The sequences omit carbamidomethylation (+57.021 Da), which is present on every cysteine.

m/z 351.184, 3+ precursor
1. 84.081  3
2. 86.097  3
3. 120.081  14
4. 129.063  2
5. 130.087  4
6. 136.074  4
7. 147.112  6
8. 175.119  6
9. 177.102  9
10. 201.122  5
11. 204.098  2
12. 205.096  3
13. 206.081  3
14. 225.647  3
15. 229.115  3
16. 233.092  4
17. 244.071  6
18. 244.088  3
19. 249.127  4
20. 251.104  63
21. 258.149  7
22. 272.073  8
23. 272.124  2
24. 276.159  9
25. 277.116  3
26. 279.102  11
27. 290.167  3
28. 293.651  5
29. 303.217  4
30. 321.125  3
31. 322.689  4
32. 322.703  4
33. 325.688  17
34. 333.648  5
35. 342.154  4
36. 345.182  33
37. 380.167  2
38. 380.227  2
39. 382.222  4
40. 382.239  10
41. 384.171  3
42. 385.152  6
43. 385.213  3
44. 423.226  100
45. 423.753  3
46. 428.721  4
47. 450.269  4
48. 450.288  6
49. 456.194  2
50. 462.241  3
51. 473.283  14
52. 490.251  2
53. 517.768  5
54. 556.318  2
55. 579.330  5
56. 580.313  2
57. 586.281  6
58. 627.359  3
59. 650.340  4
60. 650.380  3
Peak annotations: y1 +R (175.119), y2 +K (303.217), y3 +F (450.288), y3 2+ (225.647), y4 +E (579.330), y4 2+ (290.167), y5 +A (650.380), y5 2+ (325.688), y7 2+ +CL (462.241), b2-NH3 (272.073), b3-H2O (384.171), b3-NH3 (385.152), b4-NH3 (456.194), precursor-H2O 3+ (345.182), imm. K-NH3 (84.081), imm. L/I (86.097), imm. F (120.081)
Likeliest peptide: QCLAEFKR
Confidence in the match: 0.99
Modifications: only the fixed ones
Elemental formula: C45H74N14O13S
Share of listed intensity explained: 26%
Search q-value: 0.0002
Protein match: Probable rRNA-processing protein EBP2 (EBNA1BP2, Q99848)
Position in protein: 55-62

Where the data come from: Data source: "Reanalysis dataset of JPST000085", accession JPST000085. Source species: Homo sapiens. Sample details: strain: 585A1 induced pluripotent stem cell line; material: cells. The digesting enzyme was trypsin. The measurements were made on TripleTOF 5600.